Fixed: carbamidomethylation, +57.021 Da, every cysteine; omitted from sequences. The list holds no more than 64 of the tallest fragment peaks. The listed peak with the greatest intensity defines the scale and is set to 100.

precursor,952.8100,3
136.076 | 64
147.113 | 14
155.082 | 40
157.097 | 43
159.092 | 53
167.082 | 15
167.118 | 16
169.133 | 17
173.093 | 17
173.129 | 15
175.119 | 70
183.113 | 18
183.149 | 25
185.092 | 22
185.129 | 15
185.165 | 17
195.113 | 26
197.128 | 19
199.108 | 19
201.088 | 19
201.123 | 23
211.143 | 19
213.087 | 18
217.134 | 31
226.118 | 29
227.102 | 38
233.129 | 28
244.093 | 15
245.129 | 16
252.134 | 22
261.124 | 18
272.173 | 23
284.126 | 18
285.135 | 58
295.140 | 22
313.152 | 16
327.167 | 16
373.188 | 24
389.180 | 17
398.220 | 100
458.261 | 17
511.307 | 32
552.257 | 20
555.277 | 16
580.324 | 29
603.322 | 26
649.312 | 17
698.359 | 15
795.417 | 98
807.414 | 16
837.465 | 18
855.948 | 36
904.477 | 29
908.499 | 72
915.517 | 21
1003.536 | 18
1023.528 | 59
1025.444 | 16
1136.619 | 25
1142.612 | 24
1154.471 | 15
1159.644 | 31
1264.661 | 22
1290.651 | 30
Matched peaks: y1 +R at 175.119, y5 at 698.359, y6 +P at 795.417, y7 +L at 908.499, y8 +D at 1023.528, y9 +L at 1136.619, y11 +GA at 1264.661, b2 +FH at 285.135, b3 +L at 398.220, b4 +L at 511.307, b8 at 837.465, DGA internal at 244.093, EGP internal at 284.126, PGTA internal at 327.167, PFQ internal at 373.188, PGTAVE internal at 555.277
Peptide candidates:
  FHLLPGTAVEGPEEDGALDLPFQFTR	90%
Precursor mass error: -1.7 ppm
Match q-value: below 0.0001
Protein: CRIB domain-containing protein (CDC42EP2, A0ABI8A4D1)
Organism: Felis catus
Measured neutral mass: 2855.408 Da
Order not shown by the fragments: F1-H2, P5-A8, V9-D15, G16-A17, F22-T25

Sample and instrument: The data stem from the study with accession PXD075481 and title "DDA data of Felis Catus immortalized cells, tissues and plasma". Sample origin: Felis catus. Recorded for this sample: material: brain tissue; health: healthy. The peptides result from digestion with trypsin. Note that the data were acquired on Q Exactive HF with HCD fragmentation.